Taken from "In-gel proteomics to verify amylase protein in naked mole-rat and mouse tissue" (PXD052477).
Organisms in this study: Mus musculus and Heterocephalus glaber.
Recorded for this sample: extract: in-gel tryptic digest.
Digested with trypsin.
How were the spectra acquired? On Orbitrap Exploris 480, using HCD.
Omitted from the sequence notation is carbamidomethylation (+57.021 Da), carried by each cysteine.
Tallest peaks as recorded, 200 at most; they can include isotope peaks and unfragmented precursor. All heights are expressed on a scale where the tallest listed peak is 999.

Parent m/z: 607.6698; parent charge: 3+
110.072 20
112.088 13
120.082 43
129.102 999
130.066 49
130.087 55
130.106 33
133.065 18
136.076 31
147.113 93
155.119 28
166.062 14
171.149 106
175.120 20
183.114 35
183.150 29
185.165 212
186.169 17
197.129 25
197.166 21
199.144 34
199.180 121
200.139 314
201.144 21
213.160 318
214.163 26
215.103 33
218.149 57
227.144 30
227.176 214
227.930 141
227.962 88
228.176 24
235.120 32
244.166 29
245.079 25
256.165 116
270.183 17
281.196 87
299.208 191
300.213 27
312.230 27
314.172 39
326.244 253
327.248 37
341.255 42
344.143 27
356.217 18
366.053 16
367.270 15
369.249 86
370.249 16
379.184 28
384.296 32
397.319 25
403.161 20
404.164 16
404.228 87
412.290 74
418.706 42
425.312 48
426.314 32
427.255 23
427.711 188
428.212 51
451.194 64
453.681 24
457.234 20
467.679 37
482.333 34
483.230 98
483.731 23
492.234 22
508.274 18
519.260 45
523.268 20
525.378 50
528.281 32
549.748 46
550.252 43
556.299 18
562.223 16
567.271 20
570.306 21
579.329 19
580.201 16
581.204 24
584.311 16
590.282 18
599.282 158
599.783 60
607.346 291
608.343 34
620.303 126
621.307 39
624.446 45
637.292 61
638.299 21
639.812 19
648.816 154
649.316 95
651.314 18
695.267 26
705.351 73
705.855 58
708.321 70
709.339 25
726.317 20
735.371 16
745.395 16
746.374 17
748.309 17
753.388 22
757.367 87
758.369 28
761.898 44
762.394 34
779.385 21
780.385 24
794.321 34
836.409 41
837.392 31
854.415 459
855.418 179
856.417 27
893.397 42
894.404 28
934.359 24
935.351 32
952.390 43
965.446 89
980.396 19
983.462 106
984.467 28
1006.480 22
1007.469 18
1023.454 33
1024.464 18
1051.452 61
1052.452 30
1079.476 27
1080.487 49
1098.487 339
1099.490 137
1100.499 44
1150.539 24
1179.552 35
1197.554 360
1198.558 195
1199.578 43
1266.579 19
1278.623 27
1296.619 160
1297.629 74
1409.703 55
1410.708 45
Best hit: AKVLLVVDEPHTDWAK
Certainty: confident
Monoisotopic mass: 1819.9832 Da
Intensity explained: 77%
Bonds covered: 14 of 15
Protein's organism: Mus musculus
Observed mass: 1819.988 Da
Stretches of unproven order: A1-K2
Explained peaks: {"147.113": "y1", "218.149": "y2", "404.228": "y3", "519.260": "y4", "620.303": "y5", "757.367": "y6", "379.184": "y6(2+)", "854.415": "y7", "427.711": "y7(2+)", "983.462": "y8", "492.234": "y8(2+)", "1098.487": "y9", "549.748": "y9(2+)", "1197.554": "y10", "599.282": "y10(2+)", "1296.619": "y11", "648.816": "y11(2+)", "1409.703": "y12", "705.351": "y12(2+)", "761.898": "y13(2+)", "200.139": "b2", "299.208": "b3", "412.290": "b4", "525.378": "b5", "624.446": "b6", "129.102": "y1-H2O", "130.087": "y1-NH3", "836.409": "y7-H2O", "837.392": "y7-NH3", "418.706": "y7-H2O(2+)", "965.446": "y8-H2O", "483.230": "y8-H2O(2+)", "1080.487": "y9-H2O", "1179.552": "y10-H2O", "590.282": "y10-H2O(2+)", "1278.623": "y11-H2O", "639.812": "y11-H2O(2+)", "753.388": "y13-NH3(2+)", "183.114": "b2-NH3", "281.196": "b3-H2O", "384.296": "a4", "171.149": "VV-CO internal", "185.165": "VL-CO internal", "199.144": "VV internal", "199.180": "LL-CO internal", "213.160": "VL internal", "215.103": "VD internal", "227.176": "LL internal", "235.120": "PH internal", "245.079": "DE internal", "312.230": "LVV internal", "314.172": "VVD internal", "326.244": "VLL internal", "341.255": "KVL internal", "344.143": "VDE internal", "403.161": "TDW internal", "425.312": "VLLV internal", "427.255": "LVVD internal", "451.194": "PHTD internal", "110.072": "immonium H", "130.106": "y1-H2O isotope", "186.169": "VL-CO internal isotope", "201.144": "b2 isotope", "214.163": "VL internal isotope", "228.176": "LL internal isotope", "300.213": "b3 isotope", "327.248": "VLL internal isotope", "428.212": "y7(2+) isotope", "483.731": "y8-H2O(2+) isotope", "550.252": "y9(2+) isotope", "599.783": "y10(2+) isotope", "621.307": "y5 isotope", "649.316": "y11(2+) isotope", "705.855": "y12(2+) isotope", "758.369": "y6 isotope", "762.394": "y13(2+) isotope", "855.418": "y7 isotope", "856.417": "y7 2nd isotope", "984.467": "y8 isotope", "1099.490": "y9 isotope", "1100.499": "y9 2nd isotope", "1198.558": "y10 isotope", "1297.629": "y11 isotope", "1410.708": "y12 isotope"}